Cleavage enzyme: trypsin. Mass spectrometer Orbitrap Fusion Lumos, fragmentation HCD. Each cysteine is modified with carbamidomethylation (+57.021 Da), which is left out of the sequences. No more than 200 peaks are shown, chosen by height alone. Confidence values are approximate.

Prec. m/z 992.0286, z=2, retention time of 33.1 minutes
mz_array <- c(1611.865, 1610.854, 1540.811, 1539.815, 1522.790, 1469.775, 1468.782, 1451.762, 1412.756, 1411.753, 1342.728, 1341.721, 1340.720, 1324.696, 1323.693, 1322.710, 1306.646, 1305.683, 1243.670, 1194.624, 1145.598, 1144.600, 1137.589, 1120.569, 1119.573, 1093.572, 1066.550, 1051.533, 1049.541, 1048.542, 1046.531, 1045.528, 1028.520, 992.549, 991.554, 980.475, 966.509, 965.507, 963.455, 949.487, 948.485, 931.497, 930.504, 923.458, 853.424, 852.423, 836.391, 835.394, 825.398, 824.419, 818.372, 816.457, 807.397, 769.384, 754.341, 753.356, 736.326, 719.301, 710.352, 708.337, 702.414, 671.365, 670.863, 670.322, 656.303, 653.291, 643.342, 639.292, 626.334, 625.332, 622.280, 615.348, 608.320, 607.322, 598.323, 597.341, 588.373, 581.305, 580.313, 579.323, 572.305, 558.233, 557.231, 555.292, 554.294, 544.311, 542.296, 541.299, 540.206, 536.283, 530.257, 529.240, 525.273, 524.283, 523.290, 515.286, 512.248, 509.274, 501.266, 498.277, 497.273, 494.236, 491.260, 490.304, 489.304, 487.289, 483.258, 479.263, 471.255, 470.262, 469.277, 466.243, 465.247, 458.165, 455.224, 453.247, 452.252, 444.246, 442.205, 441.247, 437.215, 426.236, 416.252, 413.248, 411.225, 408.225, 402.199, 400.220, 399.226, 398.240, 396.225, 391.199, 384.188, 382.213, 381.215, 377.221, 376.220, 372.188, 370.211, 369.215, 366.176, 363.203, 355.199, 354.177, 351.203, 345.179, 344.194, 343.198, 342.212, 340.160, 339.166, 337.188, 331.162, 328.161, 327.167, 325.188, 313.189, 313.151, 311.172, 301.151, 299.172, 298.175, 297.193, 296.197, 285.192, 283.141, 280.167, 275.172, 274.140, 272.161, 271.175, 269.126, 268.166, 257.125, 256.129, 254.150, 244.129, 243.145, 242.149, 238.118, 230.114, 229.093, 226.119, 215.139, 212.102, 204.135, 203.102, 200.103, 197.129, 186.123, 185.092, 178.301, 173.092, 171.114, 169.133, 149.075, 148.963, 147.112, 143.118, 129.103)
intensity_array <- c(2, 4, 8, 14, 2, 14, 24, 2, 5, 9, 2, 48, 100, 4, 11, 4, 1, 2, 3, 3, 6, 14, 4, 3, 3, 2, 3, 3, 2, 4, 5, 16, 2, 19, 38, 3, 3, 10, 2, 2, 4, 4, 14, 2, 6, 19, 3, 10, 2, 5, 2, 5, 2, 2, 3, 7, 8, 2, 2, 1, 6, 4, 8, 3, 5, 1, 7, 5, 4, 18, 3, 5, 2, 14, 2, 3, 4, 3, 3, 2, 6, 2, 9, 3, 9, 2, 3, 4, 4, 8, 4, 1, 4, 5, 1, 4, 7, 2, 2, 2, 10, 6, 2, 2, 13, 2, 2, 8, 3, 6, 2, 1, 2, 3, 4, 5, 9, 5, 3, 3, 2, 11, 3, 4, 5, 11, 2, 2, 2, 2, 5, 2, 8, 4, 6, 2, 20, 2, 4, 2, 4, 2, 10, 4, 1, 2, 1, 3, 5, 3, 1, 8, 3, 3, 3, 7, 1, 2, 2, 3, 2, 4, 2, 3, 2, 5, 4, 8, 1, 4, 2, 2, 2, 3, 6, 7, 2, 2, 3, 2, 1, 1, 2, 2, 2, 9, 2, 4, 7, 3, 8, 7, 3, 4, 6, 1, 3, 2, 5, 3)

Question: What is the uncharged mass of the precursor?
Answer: 1982.043 Da, where the mass equals 2 times (m/z − 1.00728).

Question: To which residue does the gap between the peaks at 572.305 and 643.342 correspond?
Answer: Observed 71.037, residue mass 71.037, matched to alanine (A).

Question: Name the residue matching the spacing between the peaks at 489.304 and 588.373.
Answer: Taking the difference yields 99.069, in agreement with valine (V), residue mass 99.068.

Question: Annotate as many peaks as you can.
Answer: y1 +K (147.11), y2 +G (204.14), y3 +A (275.17), y4 +T (376.22), y5 +I (489.30), y6 +V (588.37), y7 +N (702.41), y8 +N (816.46), y9 +N (930.50), y10 +D (1045.53), y11 +V (1144.60), y12 +V (1243.67), y13 +P (1340.72), y13++ (670.86), y14 +A (1411.75), y15 +G (1468.78), y16 +A (1539.82), y17 +A (1610.85), b2 +GL (171.11), b3 +T (272.16), b5 +TA (444.25), b6 +A (515.29), b7 +G (572.31), b8 +A (643.34), y1-H2O (129.10), y2-H2O (186.12), y13-H2O (1322.71), y13-NH3 (1323.69), y15-NH3 (1451.76), y16-NH3 (1522.79), b3-H2O (254.15), b4-H2O (355.20), b5-H2O (426.24), b6-H2O (497.27), b7-H2O (554.29), b8-H2O (625.33), a2 (143.12), a5 (416.25), a6 (487.29), a7 (544.31), a8 (615.35), int(PV-CO) (169.13), int(TA) (173.09), int(TT-H2O) (185.09), int(PV) (197.13), int(AAG) (200.10), int(TT) (203.10), int(TAG-H2O) (212.10), int(LT) (215.14), int(GAP) (226.12), int(NN) (229.09), int(TAG) (230.11), int(TAA) (244.13), int(TTA-H2O) (256.13), int(APV) (268.17), int(TTA) (274.14), int(PVV) (296.20), int(TAAG) (301.15), int(GAPV) (325.19), int(NNV) (328.16), int(ITAG) (343.20), int(TTAA) (345.18), int(PVVD) (411.23), int(NNVI) (441.25), int(NNNV) (442.21), int(DNNN) (458.17), y4 iso1 (377.22), y5 iso1 (490.30), b6-H2O iso1 (498.28), b8-H2O iso1 (626.33), y13++ iso1 (671.37), y10 iso1 (1046.53), y11 iso1 (1145.60), y13-NH3 iso1 (1324.70), y13 iso1 (1341.72), y13 iso2 (1342.73), y14 iso1 (1412.76), y15 iso1 (1469.78), y16 iso1 (1540.81), y17 iso1 (1611.87)

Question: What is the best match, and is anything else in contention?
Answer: GLTTAAGAPVVDNNNVITAGK (confidence 99%)

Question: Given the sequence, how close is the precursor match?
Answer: Using the theoretical m/z of 992.0289, one obtains an error of -0.3 ppm.

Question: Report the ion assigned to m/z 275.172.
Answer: m/z 275.172 = y3; the last 3 residues (AGK), charge 1+.

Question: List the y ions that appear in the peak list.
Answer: y1, y2, y3, y4, y5, y6, y7, y8, y9, y10, y11, y12, y13, y14, y15, y16 and y17.